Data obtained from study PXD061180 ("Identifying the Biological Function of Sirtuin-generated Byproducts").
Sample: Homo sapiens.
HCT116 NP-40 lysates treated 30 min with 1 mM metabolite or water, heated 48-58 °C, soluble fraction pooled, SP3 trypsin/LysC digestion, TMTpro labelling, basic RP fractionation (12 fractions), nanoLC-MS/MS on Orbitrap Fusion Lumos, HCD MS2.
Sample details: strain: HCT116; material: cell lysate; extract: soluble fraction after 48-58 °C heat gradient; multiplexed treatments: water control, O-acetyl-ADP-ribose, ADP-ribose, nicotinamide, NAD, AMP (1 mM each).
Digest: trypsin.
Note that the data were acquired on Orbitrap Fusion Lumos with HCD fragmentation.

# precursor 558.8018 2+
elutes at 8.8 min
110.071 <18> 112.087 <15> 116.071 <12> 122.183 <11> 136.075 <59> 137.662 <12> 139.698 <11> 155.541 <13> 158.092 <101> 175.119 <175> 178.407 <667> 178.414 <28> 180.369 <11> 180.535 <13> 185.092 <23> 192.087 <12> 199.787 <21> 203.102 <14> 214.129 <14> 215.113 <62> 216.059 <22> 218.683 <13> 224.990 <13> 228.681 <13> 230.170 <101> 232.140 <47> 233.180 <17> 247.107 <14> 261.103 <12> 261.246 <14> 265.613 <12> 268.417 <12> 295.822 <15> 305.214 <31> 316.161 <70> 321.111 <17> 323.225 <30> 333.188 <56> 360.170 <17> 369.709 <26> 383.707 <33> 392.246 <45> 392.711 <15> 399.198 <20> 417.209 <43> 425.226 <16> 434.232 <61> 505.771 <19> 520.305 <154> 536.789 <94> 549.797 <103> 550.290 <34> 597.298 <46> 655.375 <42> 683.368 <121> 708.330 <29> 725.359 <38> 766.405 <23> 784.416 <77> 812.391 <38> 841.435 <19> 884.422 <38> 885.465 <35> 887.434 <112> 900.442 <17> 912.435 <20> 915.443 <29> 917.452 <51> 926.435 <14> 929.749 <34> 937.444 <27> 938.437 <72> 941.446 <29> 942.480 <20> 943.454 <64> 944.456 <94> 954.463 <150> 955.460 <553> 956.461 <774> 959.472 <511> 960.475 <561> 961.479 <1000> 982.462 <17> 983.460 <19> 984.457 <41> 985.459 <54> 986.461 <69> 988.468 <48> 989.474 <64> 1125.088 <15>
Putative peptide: [TMTpro]-SQYTTGR 0.99
Elemental formula: C41[13C]7H78N12[15N]2O16 | Monoisotopic mass: 1115.5896 Da | Explained intensity: 20% | Cleavages seen: 6 of 6 | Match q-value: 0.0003 | Protein match: DNA replication licensing factor MCM7 (MCM7, P33993) | Protein positions: 401-407 | Species: Homo sapiens
Interpreted peaks: immonium R-NH3 at 112.087, immonium Y at 136.075, y1-NH3 at 158.092, y1 at 175.119, y2-H2O at 214.129, y2-NH3 at 215.113, y2 at 232.140, tag ion at 305.214, y3-NH3 at 316.161, y3 at 333.188, b1 at 392.246, y4-NH3 at 417.209, y4 at 434.232, b2 at 520.305, prec-H2O^2 at 549.797, prec-NH3^2 at 550.290, y5 at 597.298, a3 at 655.375, b3 at 683.368, y6-NH3 at 708.330, y6 at 725.359, b4-H2O at 766.405, b4 at 784.416, b5 at 885.465, b6 at 942.480